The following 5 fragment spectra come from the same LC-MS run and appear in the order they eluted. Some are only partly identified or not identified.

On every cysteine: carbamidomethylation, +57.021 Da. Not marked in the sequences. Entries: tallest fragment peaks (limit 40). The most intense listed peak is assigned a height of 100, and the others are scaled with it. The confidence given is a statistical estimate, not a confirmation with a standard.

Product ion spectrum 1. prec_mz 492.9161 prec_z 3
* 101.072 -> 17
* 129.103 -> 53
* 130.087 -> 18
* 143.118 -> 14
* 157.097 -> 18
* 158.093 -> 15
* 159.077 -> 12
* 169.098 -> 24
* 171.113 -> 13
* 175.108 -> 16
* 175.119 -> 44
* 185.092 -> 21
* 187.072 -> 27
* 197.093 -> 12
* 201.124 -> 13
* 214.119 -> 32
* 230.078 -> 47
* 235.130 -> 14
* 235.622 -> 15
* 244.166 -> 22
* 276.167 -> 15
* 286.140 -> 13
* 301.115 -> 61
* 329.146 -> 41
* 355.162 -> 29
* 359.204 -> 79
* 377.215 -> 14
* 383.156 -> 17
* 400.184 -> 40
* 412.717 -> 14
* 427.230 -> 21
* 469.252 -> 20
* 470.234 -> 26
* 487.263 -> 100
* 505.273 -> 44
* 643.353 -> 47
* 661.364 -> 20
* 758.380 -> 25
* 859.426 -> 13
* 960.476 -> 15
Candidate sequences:
1. VNDAVTTDGVQTTR (secure, 99%)
Measured neutral mass: 1475.726 Da
Fragment ions:
imm(Q) 101.072
internal GV-CO 129.103
internal AV-CO 143.118
internal GV 157.097
y1-NH3 158.093
internal DA-CO 159.077
internal AV 171.113
y1 175.119
internal DA 187.072
b2-NH3 197.093
internal VT 201.124
b2 214.119
internal ND 230.078
y2 276.167
internal DAV 286.140
internal NDA 301.115
b3 329.146
y3-H2O 359.204
y3 377.215
b4-NH3 383.156
b4 400.184
y4-H2O 487.263
y4 505.273
y6-H2O 643.353
y6 661.364
y7-H2O 758.380
y8-H2O 859.426
y9-H2O 960.476

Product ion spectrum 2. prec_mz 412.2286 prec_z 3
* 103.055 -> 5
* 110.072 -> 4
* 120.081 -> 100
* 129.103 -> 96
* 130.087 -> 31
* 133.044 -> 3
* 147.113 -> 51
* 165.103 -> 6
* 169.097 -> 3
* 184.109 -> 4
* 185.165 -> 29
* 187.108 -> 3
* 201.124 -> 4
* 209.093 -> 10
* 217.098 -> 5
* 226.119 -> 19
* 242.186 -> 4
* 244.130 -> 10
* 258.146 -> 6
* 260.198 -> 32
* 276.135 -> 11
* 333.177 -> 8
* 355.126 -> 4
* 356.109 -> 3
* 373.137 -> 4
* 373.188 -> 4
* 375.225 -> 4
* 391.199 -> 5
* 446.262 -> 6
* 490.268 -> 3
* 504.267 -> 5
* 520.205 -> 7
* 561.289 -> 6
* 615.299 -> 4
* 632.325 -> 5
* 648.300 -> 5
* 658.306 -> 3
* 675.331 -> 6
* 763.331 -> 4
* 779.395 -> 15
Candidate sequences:
1. LVDKFQEDIK (secure, 99%)
Measured neutral mass: 1233.664 Da
Fragment ions:
imm(F) 120.081
y1-H2O 129.103
y1-NH3 130.087
y1 147.113
a2 185.165
y2-H2O 242.186
internal DK 244.130
y2 260.198
internal FQ 276.135
internal QED-H2O 355.126
internal QED 373.137
y3 375.225
internal DKF 391.199
internal VDKF 490.268
y4 504.267
internal FQED 520.205
y5-NH3 615.299
y5 632.325
y6 779.395

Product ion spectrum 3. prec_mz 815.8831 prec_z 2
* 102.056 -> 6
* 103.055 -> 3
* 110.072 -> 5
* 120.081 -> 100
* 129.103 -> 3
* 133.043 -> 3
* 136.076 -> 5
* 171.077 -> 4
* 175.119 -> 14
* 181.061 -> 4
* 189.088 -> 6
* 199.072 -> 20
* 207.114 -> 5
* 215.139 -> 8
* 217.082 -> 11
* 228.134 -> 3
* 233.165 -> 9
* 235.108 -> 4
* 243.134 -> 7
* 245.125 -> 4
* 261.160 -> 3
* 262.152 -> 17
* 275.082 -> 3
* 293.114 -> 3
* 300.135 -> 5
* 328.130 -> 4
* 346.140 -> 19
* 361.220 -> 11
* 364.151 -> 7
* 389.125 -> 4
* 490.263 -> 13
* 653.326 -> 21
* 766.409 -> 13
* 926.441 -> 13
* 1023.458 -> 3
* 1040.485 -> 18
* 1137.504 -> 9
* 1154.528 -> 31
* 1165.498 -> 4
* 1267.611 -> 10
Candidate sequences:
1. ESFLNNCIYEVSR (secure, 99%)
Measured neutral mass: 1629.752 Da
Fragment ions:
a1 102.056
imm(F) 120.081
imm(C(cam)) 133.043
imm(Y) 136.076
y1 175.119
a2 189.088
b2-H2O 199.072
internal SF-CO 207.114
b2 217.082
internal LN 228.134
internal FL-CO 233.165
internal SF 235.108
y2-NH3 245.125
internal FL 261.160
y2 262.152
internal NC 275.082
internal YE 293.114
b3-H2O 346.140
y3 361.220
b3 364.151
internal NNC 389.125
y4 490.263
y5 653.326
y6 766.409
y7 926.441
y8-NH3 1023.458
y8 1040.485
y9-NH3 1137.504
y9 1154.528
y10 1267.611

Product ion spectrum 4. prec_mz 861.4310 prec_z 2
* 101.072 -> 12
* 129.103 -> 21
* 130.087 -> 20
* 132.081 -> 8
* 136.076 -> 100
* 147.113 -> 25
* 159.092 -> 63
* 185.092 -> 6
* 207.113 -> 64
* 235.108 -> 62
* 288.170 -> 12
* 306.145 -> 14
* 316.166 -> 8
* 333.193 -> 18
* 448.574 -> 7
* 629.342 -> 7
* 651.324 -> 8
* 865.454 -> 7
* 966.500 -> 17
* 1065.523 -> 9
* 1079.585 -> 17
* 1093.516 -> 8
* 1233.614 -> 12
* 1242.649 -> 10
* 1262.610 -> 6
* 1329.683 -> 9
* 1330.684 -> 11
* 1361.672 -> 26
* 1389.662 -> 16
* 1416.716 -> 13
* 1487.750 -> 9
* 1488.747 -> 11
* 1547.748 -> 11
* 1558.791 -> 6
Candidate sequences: unknown
Measured neutral mass: 1720.847 Da

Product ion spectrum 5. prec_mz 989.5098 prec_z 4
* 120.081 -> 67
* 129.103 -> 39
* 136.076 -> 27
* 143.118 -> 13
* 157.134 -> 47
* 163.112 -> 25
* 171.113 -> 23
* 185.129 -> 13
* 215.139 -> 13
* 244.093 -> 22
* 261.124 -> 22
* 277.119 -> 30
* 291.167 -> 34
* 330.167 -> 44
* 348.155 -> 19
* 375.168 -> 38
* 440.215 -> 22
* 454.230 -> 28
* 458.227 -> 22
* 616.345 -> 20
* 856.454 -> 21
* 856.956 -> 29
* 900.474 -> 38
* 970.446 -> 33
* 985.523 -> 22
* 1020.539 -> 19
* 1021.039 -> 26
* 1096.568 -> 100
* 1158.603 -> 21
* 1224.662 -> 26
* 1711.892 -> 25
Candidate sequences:
1. AIADNEADAVTLDAGLVFEAGLSPYNLKPVVAEFYGSK (uncertain, 60%)
Measured neutral mass: 3954.010 Da
Fragment ions:
imm(F) 120.081
y1-H2O 129.103
imm(Y) 136.076
internal AV-CO 143.118
a2 157.134
internal AV 171.113
b2 185.129
internal TL 215.139
internal NE 244.093
internal PY 261.124
internal FE 277.119
y3 291.167
internal TLD 330.167
internal FEA 348.155
internal PYN 375.168
y4 454.230
internal PYNLK 616.345
y15++ 856.454
y15++ isotope 856.956
b10 970.446
y19++ 1020.539
y19++ isotope 1021.039
y10 1096.568
y21++ 1158.603
y11 1224.662
y15 1711.892

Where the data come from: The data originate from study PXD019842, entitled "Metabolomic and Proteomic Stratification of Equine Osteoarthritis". The material is from Equus caballus. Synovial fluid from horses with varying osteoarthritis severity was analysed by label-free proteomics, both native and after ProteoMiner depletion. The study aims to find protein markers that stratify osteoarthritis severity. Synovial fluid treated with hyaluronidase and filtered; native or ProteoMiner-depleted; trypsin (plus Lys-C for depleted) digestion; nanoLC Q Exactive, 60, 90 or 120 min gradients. Conditions of this sample: material: synovial fluid; extract: native (no depletion). Peptides were generated by digestion with trypsin. Source instrument: Q Exactive.